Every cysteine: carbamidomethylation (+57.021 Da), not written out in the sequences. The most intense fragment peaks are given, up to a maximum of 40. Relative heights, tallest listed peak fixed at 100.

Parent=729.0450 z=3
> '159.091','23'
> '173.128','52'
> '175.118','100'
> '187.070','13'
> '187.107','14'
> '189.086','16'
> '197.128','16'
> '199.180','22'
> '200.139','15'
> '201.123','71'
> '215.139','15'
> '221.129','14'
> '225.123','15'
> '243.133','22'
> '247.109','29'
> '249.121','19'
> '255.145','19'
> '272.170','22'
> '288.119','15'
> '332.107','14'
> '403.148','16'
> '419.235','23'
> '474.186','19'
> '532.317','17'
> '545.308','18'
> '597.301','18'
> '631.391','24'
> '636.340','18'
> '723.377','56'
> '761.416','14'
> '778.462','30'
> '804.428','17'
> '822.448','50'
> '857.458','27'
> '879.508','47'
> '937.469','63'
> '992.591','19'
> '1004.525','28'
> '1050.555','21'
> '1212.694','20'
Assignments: 175.118 -> y1, 636.340 -> y5, 723.377 -> y6, 822.448 -> y7, 937.469 -> y8, 1050.555 -> y9, 597.301 -> b6, 857.458 -> b8, 1004.525 -> b9, 804.428 -> y7-H2O
Call: FPSPPAFIFMIDVSYNAIR (0.99)
Chemical formula: C105H153N23O26S | Precursor mass error: +2.5 ppm | Bond coverage: 9 of 18 | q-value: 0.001 | From protein: Protein transport protein Sec24C (SEC24C, P53992) | Organism: Homo sapiens | Measured neutral mass: 2184.113 Da | Stretches of unproven order: F1-A6, F7-I8, Y15-I18

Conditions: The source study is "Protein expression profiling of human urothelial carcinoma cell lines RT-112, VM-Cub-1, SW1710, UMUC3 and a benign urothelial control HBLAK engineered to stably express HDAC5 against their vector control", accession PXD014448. The sample was taken from Homo sapiens. The study examines how stable lentiviral overexpression of HDAC5 changes the proteome of four urothelial carcinoma cell lines (RT112, VM-Cub-1, SW1710, UM-UC-3), each compared with its vector-only control. A benign immortalized urothelial cell line (HBLAK) with vector only was included as a non-cancerous reference. Protease: trypsin. Fragmentation by HCD; spectra measured on Q Exactive.